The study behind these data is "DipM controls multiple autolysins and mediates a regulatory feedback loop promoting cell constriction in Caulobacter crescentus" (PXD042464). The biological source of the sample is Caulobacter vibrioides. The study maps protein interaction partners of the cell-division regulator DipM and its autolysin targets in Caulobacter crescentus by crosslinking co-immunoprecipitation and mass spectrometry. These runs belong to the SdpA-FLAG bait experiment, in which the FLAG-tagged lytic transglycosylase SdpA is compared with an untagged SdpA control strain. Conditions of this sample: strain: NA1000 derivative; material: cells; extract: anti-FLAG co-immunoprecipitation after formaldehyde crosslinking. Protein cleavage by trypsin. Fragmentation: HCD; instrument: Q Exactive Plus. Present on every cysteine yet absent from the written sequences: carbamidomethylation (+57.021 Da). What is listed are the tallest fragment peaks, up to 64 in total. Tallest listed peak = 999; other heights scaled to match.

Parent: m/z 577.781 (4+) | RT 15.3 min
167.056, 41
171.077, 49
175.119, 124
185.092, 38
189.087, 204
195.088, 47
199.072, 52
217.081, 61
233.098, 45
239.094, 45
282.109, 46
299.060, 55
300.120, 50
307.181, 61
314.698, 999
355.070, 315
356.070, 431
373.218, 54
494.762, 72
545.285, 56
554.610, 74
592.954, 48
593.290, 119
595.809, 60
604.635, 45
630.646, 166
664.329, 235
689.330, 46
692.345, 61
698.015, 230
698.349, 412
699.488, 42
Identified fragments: y1+ +R = 175.119 | y3+ +PT = 373.218 | y5++ +VR = 314.698 | y9++ = 494.762 | y10++ +T = 545.285 | y11++ +T = 595.809 | y15+++ = 554.610 | y16+++ +D = 592.954 | y17+++ +L = 630.646 | y18+++ +T = 664.329 | y19+++ +T = 698.015 | b2+ +DT = 217.081 | b2-H2O+ = 199.072 | b3-H2O+ = 300.120 | a2+ = 189.087 | y19+++ M+1 = 698.349
Best hit: DTTTLDREGETTGTSDVRPTR (0.99)
Explained intensity: 66% | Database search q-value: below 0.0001 | Species: Caulobacter vibrioides | Order not shown by the fragments: D1-T2, R7-E10, G13-D16, V17-R18, P19-T20